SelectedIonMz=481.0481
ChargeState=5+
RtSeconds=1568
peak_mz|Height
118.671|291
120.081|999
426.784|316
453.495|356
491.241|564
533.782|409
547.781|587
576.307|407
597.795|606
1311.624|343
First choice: DTKGGAGHGSLIIFGAEDVSDAKR
Confidence in the match: 0.60
Lower-ranked matches: something else, probability 0.40
Annotation:
| m/z | ion |
|---|---|
| 120.08 | immonium F |
| 491.24 | b11^2 |
| 547.78 | b12^2 |
| 576.31 | y5 |
| 597.80 | y11^2 |

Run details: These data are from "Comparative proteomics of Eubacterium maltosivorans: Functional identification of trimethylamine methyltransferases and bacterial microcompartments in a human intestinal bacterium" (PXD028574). organism=Eubacterium maltosivorans. The sample: material: cells; medium: basal medium with 2.5 g/L peptone and 2.5 g/L yeast extract; treatment: betaine; dose: 20 mM; time: late exponential phase. The protease used was trypsin. Data were collected with HCD fragmentation on Orbitrap Exploris 480.